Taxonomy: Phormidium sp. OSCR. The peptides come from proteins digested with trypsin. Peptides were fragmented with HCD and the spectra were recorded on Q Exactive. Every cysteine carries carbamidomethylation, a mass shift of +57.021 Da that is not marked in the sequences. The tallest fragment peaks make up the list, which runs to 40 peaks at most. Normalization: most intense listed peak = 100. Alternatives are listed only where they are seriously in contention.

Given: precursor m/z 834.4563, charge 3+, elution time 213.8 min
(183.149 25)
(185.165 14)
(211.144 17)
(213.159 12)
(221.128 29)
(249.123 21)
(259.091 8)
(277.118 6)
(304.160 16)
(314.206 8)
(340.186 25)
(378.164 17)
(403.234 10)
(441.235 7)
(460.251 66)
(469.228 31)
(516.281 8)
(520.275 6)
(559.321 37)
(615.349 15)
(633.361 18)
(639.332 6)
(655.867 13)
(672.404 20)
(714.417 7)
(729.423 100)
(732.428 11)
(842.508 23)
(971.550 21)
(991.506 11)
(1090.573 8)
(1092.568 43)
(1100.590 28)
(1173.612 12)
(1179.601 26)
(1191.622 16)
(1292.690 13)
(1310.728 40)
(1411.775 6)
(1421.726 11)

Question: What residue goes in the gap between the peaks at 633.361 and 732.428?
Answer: Gap of 99.067 observed, consistent with residue mass 99.068 for valine (V).

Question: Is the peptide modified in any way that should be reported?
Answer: No, none.

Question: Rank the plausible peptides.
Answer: {"LVTYGVVSGDVTPIEEIGLVGVRE": "99%"}

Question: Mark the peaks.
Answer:
internal PI-CO: 183.149
a2: 185.165
internal PI: 211.144
b2: 213.159
internal EE: 259.091
y2: 304.160
b3: 314.206
internal PIE: 340.186
internal TPIE: 441.235
y4: 460.251
internal PIEE: 469.228
b5-H2O: 516.281
y5: 559.321
b6-H2O: 615.349
b6: 633.361
internal PIEEIG: 639.332
y12²⁺: 655.867
y6: 672.404
b7-H2O: 714.417
y7: 729.423
b7: 732.428
y8: 842.508
y9: 971.550
b10: 991.506
b11: 1090.573
y10: 1100.590
b12-H2O: 1173.612
b12: 1191.622
y12: 1310.728
y13: 1411.775

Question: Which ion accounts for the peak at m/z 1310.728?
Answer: What appears at m/z 1310.728 is y12, namely the last 12 residues (PIEEIGLVGVRE), charge 1+.